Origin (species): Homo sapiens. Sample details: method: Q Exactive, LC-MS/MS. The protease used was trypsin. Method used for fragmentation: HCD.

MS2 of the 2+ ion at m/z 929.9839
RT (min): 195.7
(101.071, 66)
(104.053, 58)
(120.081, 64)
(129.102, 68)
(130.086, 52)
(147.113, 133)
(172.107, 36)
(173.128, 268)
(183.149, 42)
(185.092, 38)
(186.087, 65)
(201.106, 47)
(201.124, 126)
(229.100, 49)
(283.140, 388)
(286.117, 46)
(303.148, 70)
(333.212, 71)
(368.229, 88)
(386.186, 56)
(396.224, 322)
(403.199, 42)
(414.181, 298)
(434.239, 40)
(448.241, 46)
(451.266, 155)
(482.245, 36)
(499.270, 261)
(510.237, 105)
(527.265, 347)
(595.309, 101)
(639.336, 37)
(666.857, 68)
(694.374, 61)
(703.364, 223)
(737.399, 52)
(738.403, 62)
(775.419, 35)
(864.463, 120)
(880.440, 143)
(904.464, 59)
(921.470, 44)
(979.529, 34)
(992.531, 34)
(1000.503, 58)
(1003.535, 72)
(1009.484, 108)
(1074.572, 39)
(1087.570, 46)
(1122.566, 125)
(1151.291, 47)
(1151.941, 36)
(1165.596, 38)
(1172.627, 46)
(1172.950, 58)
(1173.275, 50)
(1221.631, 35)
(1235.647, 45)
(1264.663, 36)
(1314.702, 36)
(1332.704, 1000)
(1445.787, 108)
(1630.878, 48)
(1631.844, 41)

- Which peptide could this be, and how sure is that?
  MPGQLPILEGEVFDSVK
Confidence in the match: secure

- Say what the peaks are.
  imm(Q) (101.071) | imm(M) (104.053) | imm(F) (120.081) | y1-H2O (129.102) | y1-NH3 (130.086) | y1 (147.113) | int GQ (186.087) | a2 (201.106) | b2 (229.100) | int PGQ (283.140) | y3 (333.212) | a4 (386.186) | int PGQL (396.224) | b4 (414.181) | y4 (448.241) | a5 (499.270) | b5-NH3 (510.237) | b5 (527.265) | y5 (595.309) | int PILEGE (639.336) | y12^2 (666.857) | y6 (694.374) | b7 (737.399) | y16^2 (864.463) | y8 (880.440) | precursor-NH3^2 (921.470) | b9 (979.529) | y9 (1009.484) | y10 (1122.566) | b11 (1165.596) | y11 (1235.647) | b12 (1264.663) | y12-H2O (1314.702) | y12 (1332.704) | y13 (1445.787) | y15 (1630.878)

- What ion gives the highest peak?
  Peak at m/z 1332.704, assigned y12: the last 12 residues (PILEGEVFDSVK), charge 1+.

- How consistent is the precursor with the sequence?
  Computed m/z 929.9846, giving -0.7 ppm error.

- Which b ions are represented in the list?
  b2, b4, b5, b7, b9, b11 and b12.

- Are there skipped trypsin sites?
  Count: 0.